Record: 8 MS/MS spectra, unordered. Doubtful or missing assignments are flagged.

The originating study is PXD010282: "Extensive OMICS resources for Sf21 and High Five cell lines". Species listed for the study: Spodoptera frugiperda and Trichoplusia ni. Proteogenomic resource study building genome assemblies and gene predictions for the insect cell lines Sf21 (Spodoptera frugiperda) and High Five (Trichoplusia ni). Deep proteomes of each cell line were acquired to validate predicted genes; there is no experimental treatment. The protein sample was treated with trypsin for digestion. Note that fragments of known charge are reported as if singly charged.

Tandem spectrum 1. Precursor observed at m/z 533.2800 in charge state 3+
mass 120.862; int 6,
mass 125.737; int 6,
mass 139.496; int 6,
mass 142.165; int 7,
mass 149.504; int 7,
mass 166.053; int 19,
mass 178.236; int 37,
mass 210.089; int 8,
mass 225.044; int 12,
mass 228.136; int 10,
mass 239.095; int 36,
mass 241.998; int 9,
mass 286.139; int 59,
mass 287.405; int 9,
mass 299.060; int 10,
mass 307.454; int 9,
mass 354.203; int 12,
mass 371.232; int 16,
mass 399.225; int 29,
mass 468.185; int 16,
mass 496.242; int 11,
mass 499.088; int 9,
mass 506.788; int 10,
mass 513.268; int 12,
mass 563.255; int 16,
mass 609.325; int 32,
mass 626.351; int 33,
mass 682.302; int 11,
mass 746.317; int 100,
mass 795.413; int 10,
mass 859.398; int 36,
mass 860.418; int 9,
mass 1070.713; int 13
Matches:
1. LGDLLNLLDQHSLM[Oxidation] 90%
Fragment ions:
mass 120.862; int 6; id unknown,
mass 125.737; int 6; id unknown,
mass 139.496; int 6; id unknown,
mass 142.165; int 7; id unknown,
mass 149.504; int 7; id unknown,
mass 166.053; int 19; id y1+,
mass 178.236; int 37; id unknown,
mass 210.089; int 8; id unknown,
mass 225.044; int 12; id unknown,
mass 228.136; int 10; id int(LN),
mass 239.095; int 36; id unknown,
mass 241.998; int 9; id unknown,
mass 286.139; int 59; id b3+,
mass 287.405; int 9; id unknown,
mass 299.060; int 10; id unknown,
mass 307.454; int 9; id unknown,
mass 354.203; int 12; id unknown,
mass 371.232; int 16; id a4+,
mass 399.225; int 29; id b4+,
mass 468.185; int 16; id int(DQHS),
mass 496.242; int 11; id unknown,
mass 499.088; int 9; id unknown,
mass 506.788; int 10; id unknown,
mass 513.268; int 12; id unknown,
mass 563.255; int 16; id unknown,
mass 609.325; int 32; id b6-NH3+,
mass 626.351; int 33; id b6+,
mass 682.302; int 11; id unknown,
mass 746.317; int 100; id y6+,
mass 795.413; int 10; id unknown,
mass 859.398; int 36; id y7+,
mass 860.418; int 9; id unknown,
mass 1070.713; int 13; id unknown

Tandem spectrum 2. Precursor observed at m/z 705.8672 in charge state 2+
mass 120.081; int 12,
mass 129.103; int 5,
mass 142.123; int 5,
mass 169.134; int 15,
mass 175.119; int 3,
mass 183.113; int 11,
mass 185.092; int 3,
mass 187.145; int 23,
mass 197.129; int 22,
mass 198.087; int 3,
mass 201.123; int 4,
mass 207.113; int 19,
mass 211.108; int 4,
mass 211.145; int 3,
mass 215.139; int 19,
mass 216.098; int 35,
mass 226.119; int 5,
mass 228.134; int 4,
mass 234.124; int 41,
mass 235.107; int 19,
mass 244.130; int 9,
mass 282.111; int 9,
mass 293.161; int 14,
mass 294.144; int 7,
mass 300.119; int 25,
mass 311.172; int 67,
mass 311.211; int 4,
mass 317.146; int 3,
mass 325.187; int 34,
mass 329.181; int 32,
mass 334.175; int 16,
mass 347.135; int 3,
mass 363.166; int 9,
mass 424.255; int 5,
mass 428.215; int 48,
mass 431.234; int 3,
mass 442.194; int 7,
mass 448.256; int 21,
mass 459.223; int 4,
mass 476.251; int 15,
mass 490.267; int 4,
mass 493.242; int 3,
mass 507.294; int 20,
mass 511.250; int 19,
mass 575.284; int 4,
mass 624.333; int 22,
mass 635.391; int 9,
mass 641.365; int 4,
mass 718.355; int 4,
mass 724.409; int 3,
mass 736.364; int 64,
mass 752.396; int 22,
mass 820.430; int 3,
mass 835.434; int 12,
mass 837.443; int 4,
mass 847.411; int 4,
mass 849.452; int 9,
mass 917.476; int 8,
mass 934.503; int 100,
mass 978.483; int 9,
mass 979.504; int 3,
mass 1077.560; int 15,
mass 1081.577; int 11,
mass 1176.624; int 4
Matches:
1. SFVVELPYGTNGK 99%
Fragment ions:
mass 120.081; int 12; id imm F,
mass 129.103; int 5; id y1-H2O+,
mass 142.123; int 5; id unknown,
mass 169.134; int 15; id unknown,
mass 175.119; int 3; id unknown,
mass 183.113; int 11; id unknown,
mass 185.092; int 3; id unknown,
mass 187.145; int 23; id unknown,
mass 197.129; int 22; id unknown,
mass 198.087; int 3; id unknown,
mass 201.123; int 4; id unknown,
mass 207.113; int 19; id a2+,
mass 211.108; int 4; id unknown,
mass 211.145; int 3; id unknown,
mass 215.139; int 19; id unknown,
mass 216.098; int 35; id unknown,
mass 226.119; int 5; id unknown,
mass 228.134; int 4; id unknown,
mass 234.124; int 41; id unknown,
mass 235.107; int 19; id b2+,
mass 244.130; int 9; id unknown,
mass 282.111; int 9; id unknown,
mass 293.161; int 14; id unknown,
mass 294.144; int 7; id unknown,
mass 300.119; int 25; id unknown,
mass 311.172; int 67; id unknown,
mass 311.211; int 4; id unknown,
mass 317.146; int 3; id unknown,
mass 325.187; int 34; id unknown,
mass 329.181; int 32; id unknown,
mass 334.175; int 16; id b3+,
mass 347.135; int 3; id unknown,
mass 363.166; int 9; id unknown,
mass 424.255; int 5; id unknown,
mass 428.215; int 48; id unknown,
mass 431.234; int 3; id unknown,
mass 442.194; int 7; id unknown,
mass 448.256; int 21; id unknown,
mass 459.223; int 4; id y5-NH3+,
mass 476.251; int 15; id y5+,
mass 490.267; int 4; id unknown,
mass 493.242; int 3; id unknown,
mass 507.294; int 20; id unknown,
mass 511.250; int 19; id unknown,
mass 575.284; int 4; id unknown,
mass 624.333; int 22; id unknown,
mass 635.391; int 9; id unknown,
mass 641.365; int 4; id unknown,
mass 718.355; int 4; id y7-H2O+,
mass 724.409; int 3; id unknown,
mass 736.364; int 64; id y7+,
mass 752.396; int 22; id unknown,
mass 820.430; int 3; id unknown,
mass 835.434; int 12; id unknown,
mass 837.443; int 4; id unknown,
mass 847.411; int 4; id unknown,
mass 849.452; int 9; id y8+,
mass 917.476; int 8; id b8-H2O+,
mass 934.503; int 100; id unknown,
mass 978.483; int 9; id y9+,
mass 979.504; int 3; id unknown,
mass 1077.560; int 15; id y10+,
mass 1081.577; int 11; id unknown,
mass 1176.624; int 4; id y11+

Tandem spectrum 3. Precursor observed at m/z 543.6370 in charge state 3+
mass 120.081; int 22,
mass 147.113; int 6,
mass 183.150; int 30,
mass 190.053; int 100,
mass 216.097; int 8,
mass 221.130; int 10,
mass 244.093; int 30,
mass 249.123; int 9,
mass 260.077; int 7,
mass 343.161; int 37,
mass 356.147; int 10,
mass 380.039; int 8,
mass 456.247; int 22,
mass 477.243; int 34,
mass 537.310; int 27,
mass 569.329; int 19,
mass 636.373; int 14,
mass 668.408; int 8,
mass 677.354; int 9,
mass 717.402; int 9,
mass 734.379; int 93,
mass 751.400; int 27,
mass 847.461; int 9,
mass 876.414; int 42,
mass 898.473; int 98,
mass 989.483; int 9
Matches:
1. NEVLLVNIGSLSTGGR 99%
Fragment ions:
mass 120.081; int 22; id unknown,
mass 147.113; int 6; id unknown,
mass 183.150; int 30; id unknown,
mass 190.053; int 100; id unknown,
mass 216.097; int 8; id a2+,
mass 221.130; int 10; id unknown,
mass 244.093; int 30; id b2+,
mass 249.123; int 9; id unknown,
mass 260.077; int 7; id unknown,
mass 343.161; int 37; id b3+,
mass 356.147; int 10; id unknown,
mass 380.039; int 8; id unknown,
mass 456.247; int 22; id b4+,
mass 477.243; int 34; id y5+,
mass 537.310; int 27; id unknown,
mass 569.329; int 19; id b5+,
mass 636.373; int 14; id unknown,
mass 668.408; int 8; id b6+,
mass 677.354; int 9; id y7+,
mass 717.402; int 9; id unknown,
mass 734.379; int 93; id y8+,
mass 751.400; int 27; id unknown,
mass 847.461; int 9; id y9+,
mass 876.414; int 42; id unknown,
mass 898.473; int 98; id unknown,
mass 989.483; int 9; id unknown

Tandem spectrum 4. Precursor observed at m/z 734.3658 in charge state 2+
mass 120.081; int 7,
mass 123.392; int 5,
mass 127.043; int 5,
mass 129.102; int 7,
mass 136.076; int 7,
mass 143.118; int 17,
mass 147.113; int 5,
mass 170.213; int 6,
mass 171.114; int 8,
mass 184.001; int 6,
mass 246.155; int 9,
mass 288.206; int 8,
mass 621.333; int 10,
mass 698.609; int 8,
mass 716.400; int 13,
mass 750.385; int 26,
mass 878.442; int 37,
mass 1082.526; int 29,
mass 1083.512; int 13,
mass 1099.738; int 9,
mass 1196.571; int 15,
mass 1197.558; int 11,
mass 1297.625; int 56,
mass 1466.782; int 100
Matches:
1. AVTNGFQEFVEAR 99%
Fragment ions:
mass 120.081; int 7; id imm F,
mass 123.392; int 5; id unknown,
mass 127.043; int 5; id unknown,
mass 129.102; int 7; id unknown,
mass 136.076; int 7; id unknown,
mass 143.118; int 17; id a2+,
mass 147.113; int 5; id unknown,
mass 170.213; int 6; id unknown,
mass 171.114; int 8; id b2+,
mass 184.001; int 6; id unknown,
mass 246.155; int 9; id y2+,
mass 288.206; int 8; id unknown,
mass 621.333; int 10; id y5+,
mass 698.609; int 8; id unknown,
mass 716.400; int 13; id unknown,
mass 750.385; int 26; id y6+,
mass 878.442; int 37; id y7+,
mass 1082.526; int 29; id y9+,
mass 1083.512; int 13; id unknown,
mass 1099.738; int 9; id unknown,
mass 1196.571; int 15; id y10+,
mass 1197.558; int 11; id unknown,
mass 1297.625; int 56; id y11+,
mass 1466.782; int 100; id unknown

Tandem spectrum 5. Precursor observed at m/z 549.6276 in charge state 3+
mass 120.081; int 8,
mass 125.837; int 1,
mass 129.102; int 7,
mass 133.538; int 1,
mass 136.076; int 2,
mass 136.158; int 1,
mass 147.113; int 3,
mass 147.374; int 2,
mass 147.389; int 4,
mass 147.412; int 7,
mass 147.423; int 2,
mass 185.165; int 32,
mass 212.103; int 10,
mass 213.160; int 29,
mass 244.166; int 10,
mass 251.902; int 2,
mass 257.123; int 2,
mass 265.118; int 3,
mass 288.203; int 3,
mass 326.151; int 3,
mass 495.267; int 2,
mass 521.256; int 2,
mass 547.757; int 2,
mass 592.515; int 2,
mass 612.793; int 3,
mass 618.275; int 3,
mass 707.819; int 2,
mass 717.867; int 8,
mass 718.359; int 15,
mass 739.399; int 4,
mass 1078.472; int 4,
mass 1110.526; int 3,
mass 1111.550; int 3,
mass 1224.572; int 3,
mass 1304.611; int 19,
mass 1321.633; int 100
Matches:
1. VLIPNNQELMHNPK 60%
2. VLLPNNQELMHNPK 40%
Leucine and isoleucine cannot be told apart here.
Fragment ions (first sequence):
mass 120.081; int 8; id unknown,
mass 125.837; int 1; id unknown,
mass 129.102; int 7; id y1-H2O+,
mass 133.538; int 1; id unknown,
mass 136.076; int 2; id unknown,
mass 136.158; int 1; id unknown,
mass 147.113; int 3; id y1+,
mass 147.374; int 2; id unknown,
mass 147.389; int 4; id unknown,
mass 147.412; int 7; id unknown,
mass 147.423; int 2; id unknown,
mass 185.165; int 32; id a2+,
mass 212.103; int 10; id int(PN),
mass 213.160; int 29; id b2+,
mass 244.166; int 10; id y2+,
mass 251.902; int 2; id unknown,
mass 257.123; int 2; id unknown,
mass 265.118; int 3; id unknown,
mass 288.203; int 3; id unknown,
mass 326.151; int 3; id unknown,
mass 495.267; int 2; id y4+,
mass 521.256; int 2; id unknown,
mass 547.757; int 2; id unknown,
mass 592.515; int 2; id unknown,
mass 612.793; int 3; id y10++,
mass 618.275; int 3; id unknown,
mass 707.819; int 2; id unknown,
mass 717.867; int 8; id y12++,
mass 718.359; int 15; id unknown,
mass 739.399; int 4; id y6+,
mass 1078.472; int 4; id unknown,
mass 1110.526; int 3; id y9+,
mass 1111.550; int 3; id unknown,
mass 1224.572; int 3; id y10+,
mass 1304.611; int 19; id y11-NH3+,
mass 1321.633; int 100; id y11+

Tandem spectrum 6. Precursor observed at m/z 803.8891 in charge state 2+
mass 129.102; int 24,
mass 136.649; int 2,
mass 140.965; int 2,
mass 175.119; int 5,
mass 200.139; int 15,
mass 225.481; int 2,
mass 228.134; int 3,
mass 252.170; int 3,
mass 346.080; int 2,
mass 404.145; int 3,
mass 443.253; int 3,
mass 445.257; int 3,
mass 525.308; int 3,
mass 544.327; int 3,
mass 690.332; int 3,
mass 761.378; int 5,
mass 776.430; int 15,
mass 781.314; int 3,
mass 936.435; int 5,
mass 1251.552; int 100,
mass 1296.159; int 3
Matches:
1. NLKPMSPQEFMER 90%
Fragment ions:
mass 129.102; int 24; id unknown,
mass 136.649; int 2; id unknown,
mass 140.965; int 2; id unknown,
mass 175.119; int 5; id y1+,
mass 200.139; int 15; id a2+,
mass 225.481; int 2; id unknown,
mass 228.134; int 3; id b2+,
mass 252.170; int 3; id unknown,
mass 346.080; int 2; id unknown,
mass 404.145; int 3; id unknown,
mass 443.253; int 3; id unknown,
mass 445.257; int 3; id unknown,
mass 525.308; int 3; id unknown,
mass 544.327; int 3; id unknown,
mass 690.332; int 3; id y11++,
mass 761.378; int 5; id unknown,
mass 776.430; int 15; id unknown,
mass 781.314; int 3; id unknown,
mass 936.435; int 5; id y7+,
mass 1251.552; int 100; id y10+,
mass 1296.159; int 3; id unknown

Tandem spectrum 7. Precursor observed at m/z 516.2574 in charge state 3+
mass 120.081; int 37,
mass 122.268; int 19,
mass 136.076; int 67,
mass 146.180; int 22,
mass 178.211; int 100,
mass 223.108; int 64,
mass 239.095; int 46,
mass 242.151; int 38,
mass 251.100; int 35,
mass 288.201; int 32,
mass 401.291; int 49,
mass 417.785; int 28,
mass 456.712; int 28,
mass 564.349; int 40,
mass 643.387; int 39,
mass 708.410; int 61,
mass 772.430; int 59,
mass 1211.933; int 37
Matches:
1. SYLQTDMGSYLLR 90%
Fragment ions:
mass 120.081; int 37; id unknown,
mass 122.268; int 19; id unknown,
mass 136.076; int 67; id imm Y,
mass 146.180; int 22; id unknown,
mass 178.211; int 100; id unknown,
mass 223.108; int 64; id a2+,
mass 239.095; int 46; id unknown,
mass 242.151; int 38; id int(LQ),
mass 251.100; int 35; id b2+,
mass 288.201; int 32; id y2+,
mass 401.291; int 49; id y3+,
mass 417.785; int 28; id unknown,
mass 456.712; int 28; id unknown,
mass 564.349; int 40; id y4+,
mass 643.387; int 39; id unknown,
mass 708.410; int 61; id y6+,
mass 772.430; int 59; id unknown,
mass 1211.933; int 37; id unknown

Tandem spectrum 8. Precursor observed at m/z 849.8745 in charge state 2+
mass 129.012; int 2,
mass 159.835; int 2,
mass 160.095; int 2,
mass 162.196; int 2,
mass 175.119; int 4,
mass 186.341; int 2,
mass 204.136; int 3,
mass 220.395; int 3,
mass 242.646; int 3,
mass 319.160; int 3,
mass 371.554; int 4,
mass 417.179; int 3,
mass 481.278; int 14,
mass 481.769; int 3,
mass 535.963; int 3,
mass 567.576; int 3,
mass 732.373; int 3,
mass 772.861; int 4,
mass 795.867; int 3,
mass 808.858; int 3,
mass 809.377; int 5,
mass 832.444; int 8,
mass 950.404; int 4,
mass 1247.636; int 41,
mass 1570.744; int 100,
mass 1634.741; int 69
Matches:
1. [Acetyl]-M[Oxidation]M[Oxidation]DGNDLVTETSRR 60%
2. another sequence or form 40%
Fragment ions:
mass 129.012; int 2; id unknown,
mass 159.835; int 2; id unknown,
mass 160.095; int 2; id unknown,
mass 162.196; int 2; id unknown,
mass 175.119; int 4; id y1+,
mass 186.341; int 2; id unknown,
mass 204.136; int 3; id unknown,
mass 220.395; int 3; id unknown,
mass 242.646; int 3; id unknown,
mass 319.160; int 3; id unknown,
mass 371.554; int 4; id unknown,
mass 417.179; int 3; id unknown,
mass 481.278; int 14; id y8++,
mass 481.769; int 3; id unknown,
mass 535.963; int 3; id unknown,
mass 567.576; int 3; id unknown,
mass 732.373; int 3; id y6-NH3+,
mass 772.861; int 4; id unknown,
mass 795.867; int 3; id unknown,
mass 808.858; int 3; id unknown,
mass 809.377; int 5; id unknown,
mass 832.444; int 8; id unknown,
mass 950.404; int 4; id unknown,
mass 1247.636; int 41; id y11+,
mass 1570.744; int 100; id unknown,
mass 1634.741; int 69; id unknown